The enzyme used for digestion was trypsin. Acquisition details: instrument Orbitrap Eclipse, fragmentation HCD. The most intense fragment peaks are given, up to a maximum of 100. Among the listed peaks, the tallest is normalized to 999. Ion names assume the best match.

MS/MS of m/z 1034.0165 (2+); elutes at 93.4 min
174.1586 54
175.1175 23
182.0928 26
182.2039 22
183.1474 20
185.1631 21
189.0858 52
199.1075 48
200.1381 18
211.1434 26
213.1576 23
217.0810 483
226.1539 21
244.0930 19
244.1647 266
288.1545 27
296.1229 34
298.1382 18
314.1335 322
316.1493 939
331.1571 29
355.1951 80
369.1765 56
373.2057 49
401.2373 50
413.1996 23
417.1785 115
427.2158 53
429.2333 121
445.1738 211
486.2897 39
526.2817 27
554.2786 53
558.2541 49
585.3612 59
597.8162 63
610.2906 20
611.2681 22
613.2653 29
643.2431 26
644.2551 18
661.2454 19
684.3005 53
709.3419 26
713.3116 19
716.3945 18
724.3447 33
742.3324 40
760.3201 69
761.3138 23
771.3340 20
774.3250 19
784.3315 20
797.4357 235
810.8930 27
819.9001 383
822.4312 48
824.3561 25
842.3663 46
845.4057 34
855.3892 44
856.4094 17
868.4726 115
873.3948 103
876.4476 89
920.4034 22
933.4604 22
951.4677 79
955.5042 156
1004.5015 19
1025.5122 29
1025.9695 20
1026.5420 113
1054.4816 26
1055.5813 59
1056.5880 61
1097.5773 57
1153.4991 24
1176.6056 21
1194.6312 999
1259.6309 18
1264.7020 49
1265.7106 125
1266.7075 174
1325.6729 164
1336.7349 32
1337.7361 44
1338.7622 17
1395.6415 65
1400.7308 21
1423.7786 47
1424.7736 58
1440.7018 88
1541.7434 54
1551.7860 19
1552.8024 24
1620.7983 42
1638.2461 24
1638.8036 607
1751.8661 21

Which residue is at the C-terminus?
It is lysine (K).

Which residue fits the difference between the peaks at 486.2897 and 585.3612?
Peak-to-peak difference 99.0715; matches valine (V), residue mass 99.0684.

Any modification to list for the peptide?
No modification to report.

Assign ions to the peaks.
y2 +PK (244.16), y3 +E (373.21), y4 +I (486.29), y5 +V (585.36), y7 +PD (797.44), y8 +A (868.47), y9 +S (955.50), y10 +A (1026.54), y11 +A (1097.58), y12 +P (1194.63), y12^2 (597.82), y13 +M (1325.67), y14 +D (1440.70), y15 +T (1541.74), y16 +P (1638.80), y16^2 (819.90), y17 +L (1751.87), y17^2 (876.45), b2 +SE (217.08), b3 +V (316.15), b4 +L (429.23), b5 +P (526.28), b8 +TDM (873.39), y2-18 (226.15), y3-18 (355.20), y12-18 (1176.61), y16-18 (1620.80), y16-18^2 (810.89), b3-18 (298.14), b7-18 (724.34), b8-18 (855.39), a2 (189.09), a3 (288.15), a4 (401.24), a8 (845.41), p-17^2 (1025.51), int LP-28 (183.15), int VL-28 (185.16), int PT (199.11), int LP (211.14), int VL (213.16), int PTD-18 (296.12), int PTD (314.13), int LPTD (427.22), int PTDM (445.17), int PDVIE (554.28), int PTDMPA (613.27)

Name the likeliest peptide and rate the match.
SEVLPTDMPAASAPDVIEPK (99%)

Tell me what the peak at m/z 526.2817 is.
That's b5 at m/z 526.2817, in other words the first 5 residues (SEVLP), charge 1+.

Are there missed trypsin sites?
There are none.

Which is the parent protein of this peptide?
Glucosidase 2 subunit beta (I79_005851, G3H697), residues 282 to 301; number of other genes with the same peptide: 2.

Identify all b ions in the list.
b2, b3, b4, b5 and b8.